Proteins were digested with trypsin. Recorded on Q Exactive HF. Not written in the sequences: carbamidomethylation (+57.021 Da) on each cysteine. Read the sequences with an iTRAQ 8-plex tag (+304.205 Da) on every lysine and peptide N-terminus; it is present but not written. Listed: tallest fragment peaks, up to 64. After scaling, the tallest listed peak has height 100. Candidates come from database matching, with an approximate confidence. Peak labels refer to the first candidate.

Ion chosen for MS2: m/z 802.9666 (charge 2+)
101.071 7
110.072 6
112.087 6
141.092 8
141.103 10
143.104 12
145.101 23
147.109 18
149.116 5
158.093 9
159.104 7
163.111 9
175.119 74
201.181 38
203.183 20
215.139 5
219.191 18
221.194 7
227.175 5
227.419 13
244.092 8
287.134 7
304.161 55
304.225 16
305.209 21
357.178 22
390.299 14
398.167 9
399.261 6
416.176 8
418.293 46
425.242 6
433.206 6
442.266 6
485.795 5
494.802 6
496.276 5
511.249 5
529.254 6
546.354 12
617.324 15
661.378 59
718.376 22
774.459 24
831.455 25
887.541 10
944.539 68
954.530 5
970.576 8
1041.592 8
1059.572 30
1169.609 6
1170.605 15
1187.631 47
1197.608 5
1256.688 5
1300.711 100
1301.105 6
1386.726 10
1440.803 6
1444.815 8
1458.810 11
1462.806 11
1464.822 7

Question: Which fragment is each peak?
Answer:
175.119,y(1)
944.539,y(8)
661.378,b(3)
304.161,y(2)
1187.631,y(10)
418.293,b(1)
1059.572,y(9)
831.455,y(7)
774.459,b(4)
357.178,internal QDI
718.376,y(6)
305.209,tag ion
617.324,y(5)
1170.605,y(10)-NH3
390.299,a(1)
546.354,b(2)
887.541,b(5)
158.093,y(1)-NH3
416.176,y(3)-NH3
970.576,b(6)-H2O
244.092,internal QD
101.071,imm Q
287.134,y(2)-NH3
1169.609,y(10)-H2O
433.206,y(3)
112.087,imm R-NH3
529.254,y(4)-NH3
399.261,internal IITA
215.139,internal IT
227.175,internal II

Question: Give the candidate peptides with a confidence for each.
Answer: LQDIITALEER - very likely

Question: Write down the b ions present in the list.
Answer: b1, b2, b3, b4 and b5.

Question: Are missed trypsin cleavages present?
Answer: None.

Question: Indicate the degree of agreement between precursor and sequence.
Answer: We calculate m/z 802.9617, so the error is +6.1 ppm.

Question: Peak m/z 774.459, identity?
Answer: The peak at m/z 774.459 is the ion b(4), which here means the first 4 residues (LQDI), charge 1+.